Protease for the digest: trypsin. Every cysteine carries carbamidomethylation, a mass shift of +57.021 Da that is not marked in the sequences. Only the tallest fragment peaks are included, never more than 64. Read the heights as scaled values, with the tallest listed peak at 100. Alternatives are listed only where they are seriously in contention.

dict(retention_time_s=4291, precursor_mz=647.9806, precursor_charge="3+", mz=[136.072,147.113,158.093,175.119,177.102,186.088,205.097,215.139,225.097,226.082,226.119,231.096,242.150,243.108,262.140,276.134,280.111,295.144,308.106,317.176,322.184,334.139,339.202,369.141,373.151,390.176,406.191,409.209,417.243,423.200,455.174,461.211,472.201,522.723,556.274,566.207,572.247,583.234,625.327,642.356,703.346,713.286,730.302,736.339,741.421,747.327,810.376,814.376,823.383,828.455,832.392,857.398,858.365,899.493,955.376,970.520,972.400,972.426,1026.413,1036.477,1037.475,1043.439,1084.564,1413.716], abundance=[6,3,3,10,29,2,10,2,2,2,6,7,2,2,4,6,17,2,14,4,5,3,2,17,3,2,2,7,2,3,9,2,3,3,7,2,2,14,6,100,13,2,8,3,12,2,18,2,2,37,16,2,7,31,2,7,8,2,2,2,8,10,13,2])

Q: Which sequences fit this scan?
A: CFFQFQNAASVPQLER
Assignment confidence: almost certain

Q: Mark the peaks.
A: 158.093: y1-NH3+, 175.119: y1+, 186.088: NA internal, 226.119: PQ internal, 242.150: QL internal, 243.108: QN internal, 276.134: FQ internal, 280.111: a2+, 295.144: FF internal, 308.106: b2+, 339.202: PQL internal, 390.176: FQN internal, 417.243: y3+, 423.200: FFQ internal, 455.174: b3+, 461.211: FQNA internal, 566.207: b4-NH3+, 583.234: b4+, 625.327: y5-NH3+, 642.356: y5+, 730.302: b5+, 741.421: y6+, 828.455: y7+, 858.365: b6+, 899.493: y8+, 955.376: b7-NH3+, 972.400: b7+, 1026.413: b8-NH3+, 1043.439: b8+, 1084.564: y10+

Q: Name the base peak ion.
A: You are looking at y5+ at m/z 642.356, which corresponds to the last 5 residues (PQLER), charge 1+.